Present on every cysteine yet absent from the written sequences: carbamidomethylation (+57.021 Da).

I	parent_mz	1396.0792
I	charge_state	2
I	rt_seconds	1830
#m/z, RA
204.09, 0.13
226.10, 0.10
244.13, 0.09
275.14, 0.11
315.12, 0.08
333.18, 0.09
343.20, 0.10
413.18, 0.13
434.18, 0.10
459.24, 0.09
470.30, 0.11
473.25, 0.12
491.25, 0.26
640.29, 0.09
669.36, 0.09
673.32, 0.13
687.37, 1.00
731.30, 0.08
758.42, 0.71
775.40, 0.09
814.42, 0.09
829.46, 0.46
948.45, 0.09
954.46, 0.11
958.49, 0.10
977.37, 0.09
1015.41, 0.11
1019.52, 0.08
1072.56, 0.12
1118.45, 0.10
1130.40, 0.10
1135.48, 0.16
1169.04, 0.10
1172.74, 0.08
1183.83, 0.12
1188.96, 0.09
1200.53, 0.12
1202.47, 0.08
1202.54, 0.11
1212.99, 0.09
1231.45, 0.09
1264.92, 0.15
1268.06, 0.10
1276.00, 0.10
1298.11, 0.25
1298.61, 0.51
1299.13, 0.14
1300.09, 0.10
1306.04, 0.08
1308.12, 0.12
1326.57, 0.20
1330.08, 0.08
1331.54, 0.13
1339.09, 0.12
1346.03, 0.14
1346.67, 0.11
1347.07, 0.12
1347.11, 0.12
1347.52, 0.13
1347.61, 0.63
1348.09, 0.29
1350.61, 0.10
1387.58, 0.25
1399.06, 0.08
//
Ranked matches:
* IQQGEEEEKES[+79.9663]S[+79.9663]GEIEAAPVTGTGR - 90%
PTMs: phosphorylation on S11 and phosphorylation on S12
Formula: C107H177N31O52P2
Matched intensity: 34%
Protein match: HEAT repeat-containing protein 6 (HEATR6, Q6AI08)
Protein positions: 326-350
Organism: Homo sapiens
Precursor neutral mass: 2790.144 Da
Order not shown by the fragments: I1-E5, E6-E10, S11-I15, P19-V20, T21-G22, T23-R25
Fragment ions:
y3	333.18
y5-H2O	473.25
y5	491.25
y7-H2O	669.36
y7	687.37
y8	758.42
y9	829.46
y10	958.49
y20(2+)	1118.45
b10	1200.53
y22-H2O(2+)	1202.47
p-H3PO4(2+)	1347.11
p-NH3(2+)	1387.58

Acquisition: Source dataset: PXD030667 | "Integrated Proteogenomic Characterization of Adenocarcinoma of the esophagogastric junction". The sample material stems from Homo sapiens. Proteins were digested with trypsin. Instrument of acquisition: autoflex.